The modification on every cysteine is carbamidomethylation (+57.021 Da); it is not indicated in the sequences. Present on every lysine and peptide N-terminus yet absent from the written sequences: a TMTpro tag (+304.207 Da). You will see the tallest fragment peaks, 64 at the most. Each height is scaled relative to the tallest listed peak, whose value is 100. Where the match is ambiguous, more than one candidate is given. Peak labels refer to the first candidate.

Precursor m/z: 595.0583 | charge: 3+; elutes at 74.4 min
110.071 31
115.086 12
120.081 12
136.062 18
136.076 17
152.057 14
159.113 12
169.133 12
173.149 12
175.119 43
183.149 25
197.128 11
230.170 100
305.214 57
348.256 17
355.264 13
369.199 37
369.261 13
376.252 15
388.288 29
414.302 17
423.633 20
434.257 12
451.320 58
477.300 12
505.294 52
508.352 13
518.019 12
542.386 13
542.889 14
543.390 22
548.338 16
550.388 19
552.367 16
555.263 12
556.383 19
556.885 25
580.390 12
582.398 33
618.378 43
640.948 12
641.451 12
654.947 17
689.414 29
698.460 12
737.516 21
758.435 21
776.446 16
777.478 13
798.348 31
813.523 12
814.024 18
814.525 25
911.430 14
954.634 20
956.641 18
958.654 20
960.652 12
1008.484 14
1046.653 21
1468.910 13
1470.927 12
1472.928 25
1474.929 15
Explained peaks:
* 305.214 = tag ion
* 369.261 = b1^2
* 451.320 = y1
* 550.388 = y2
* 737.516 = b1
* 1046.653 = y7
Putative peptide: KPANTLVK
Probability: 90%
Mods: only the fixed ones | Chemical formula: C63[13C]21H146N14[15N]6O20 | Mass error: -1.0 ppm | Share of listed intensity explained: 14% | Bonds covered: 3 of 7 | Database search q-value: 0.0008 | From protein: ATPase MORC2 (MORC2, Q9Y6X9) | Residues: 676-683 | Protein's organism: Homo sapiens | Measured neutral mass: 1782.153 Da | Residues the ladder does not order: P2-L6
Likely also present: AELASPLNEADGHR/3 at m/z 595.31, with y1 175.119, y3 369.199, b2 505.294, y5 555.263, b3 618.378, b4 689.414, b5 776.446, y7 798.348, y8 911.430, y9 1008.484

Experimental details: Sample from Homo sapiens. The digesting enzyme was trypsin. Fragmentation by HCD; spectra measured on Orbitrap Exploris 480.